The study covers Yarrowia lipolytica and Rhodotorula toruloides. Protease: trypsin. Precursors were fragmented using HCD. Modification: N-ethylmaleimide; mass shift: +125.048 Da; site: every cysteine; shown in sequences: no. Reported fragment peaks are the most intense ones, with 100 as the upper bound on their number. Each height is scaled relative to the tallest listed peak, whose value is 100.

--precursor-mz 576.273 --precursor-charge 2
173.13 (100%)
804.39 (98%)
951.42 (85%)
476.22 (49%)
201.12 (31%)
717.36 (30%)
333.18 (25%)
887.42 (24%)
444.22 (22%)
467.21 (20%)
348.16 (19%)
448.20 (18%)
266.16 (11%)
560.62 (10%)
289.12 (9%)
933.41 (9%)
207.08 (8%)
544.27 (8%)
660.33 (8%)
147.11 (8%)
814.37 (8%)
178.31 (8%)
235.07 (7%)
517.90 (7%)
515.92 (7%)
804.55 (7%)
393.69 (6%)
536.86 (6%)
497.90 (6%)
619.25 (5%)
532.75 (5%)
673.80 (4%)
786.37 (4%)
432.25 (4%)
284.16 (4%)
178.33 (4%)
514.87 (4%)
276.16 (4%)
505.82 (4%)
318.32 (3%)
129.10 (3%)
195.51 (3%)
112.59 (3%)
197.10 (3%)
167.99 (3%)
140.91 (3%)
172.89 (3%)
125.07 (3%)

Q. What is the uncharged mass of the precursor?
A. The neutral mass is 1150.531 Da, from (m/z − 1.00728) × 2.

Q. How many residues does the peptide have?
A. 11 residues.

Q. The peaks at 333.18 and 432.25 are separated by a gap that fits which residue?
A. The gap amounts to 99.07; the matching residue is valine (V) at residue mass 99.07.

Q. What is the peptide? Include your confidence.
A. SIM[Oxidation]SGNNVGEK
Confidence: 0.99

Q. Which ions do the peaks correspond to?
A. 129.10 y1-H2O, 147.11 y1, 173.13 a2, 201.12 b2, 207.08 M[Oxidation]S-CO internal, 235.07 M[Oxidation]S internal, 276.16 y2, 284.16 b3-CH4SO, 333.18 y3, 348.16 b3, 393.69 y8-H2O++, 432.25 y4, 444.22 y9-CH4SO++, 467.21 y9-H2O++, 476.22 y9++, 532.75 y10++, 544.27 precursor-CH4SO++, 660.33 y6, 717.36 y7, 786.37 y8-H2O, 804.39 y8, 887.42 y9-CH4SO, 933.41 y9-H2O, 951.42 y9

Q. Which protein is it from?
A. Large ribosomal subunit protein bL28m (FGENESH: predicted gene_2.199, A0A0K3C661, Rhodotorula toruloides), residues 30 to 40 (other genes whose proteins hold it: 1).

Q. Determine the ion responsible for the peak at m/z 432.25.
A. Identity of m/z 432.25: y4 - the last 4 residues (VGEK), charge 1+.

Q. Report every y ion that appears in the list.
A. y1, y2, y3, y4, y6, y7, y8, y9 and y10.